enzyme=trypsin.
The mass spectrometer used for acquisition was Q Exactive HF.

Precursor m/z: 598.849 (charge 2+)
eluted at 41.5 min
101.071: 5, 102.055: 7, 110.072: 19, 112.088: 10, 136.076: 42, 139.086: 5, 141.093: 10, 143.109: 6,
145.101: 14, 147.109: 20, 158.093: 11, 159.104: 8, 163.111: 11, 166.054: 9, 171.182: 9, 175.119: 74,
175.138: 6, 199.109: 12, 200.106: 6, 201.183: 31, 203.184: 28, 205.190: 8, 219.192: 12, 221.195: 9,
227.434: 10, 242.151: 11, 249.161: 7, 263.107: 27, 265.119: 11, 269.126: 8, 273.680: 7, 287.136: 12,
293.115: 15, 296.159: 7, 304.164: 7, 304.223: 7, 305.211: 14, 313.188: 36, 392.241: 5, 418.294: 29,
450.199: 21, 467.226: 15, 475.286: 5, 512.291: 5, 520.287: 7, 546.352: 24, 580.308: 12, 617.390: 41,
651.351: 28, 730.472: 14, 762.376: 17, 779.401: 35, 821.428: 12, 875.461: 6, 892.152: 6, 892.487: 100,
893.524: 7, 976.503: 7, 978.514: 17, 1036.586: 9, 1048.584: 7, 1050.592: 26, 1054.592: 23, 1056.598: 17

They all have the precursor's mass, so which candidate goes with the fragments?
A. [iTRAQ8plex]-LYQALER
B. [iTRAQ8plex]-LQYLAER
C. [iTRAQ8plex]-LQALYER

Choose C, [iTRAQ8plex]-LQALYER.

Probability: 0.99
Identified fragments:
- 101.071: immonium Q
- 102.055: immonium E
- 112.088: immonium R-NH3
- 136.076: immonium Y
- 158.093: y1-NH3
- 175.119: y1
- 287.136: y2-NH3
- 304.164: y2
- 305.211: intact tag
- 313.188: int. QAL
- 418.294: b1
- 450.199: y3-NH3
- 467.226: y3
- 546.352: b2
- 580.308: y4
- 617.390: b3
- 651.351: y5
- 730.472: b4
- 762.376: y6-NH3
- 779.401: y6
- 893.524: b5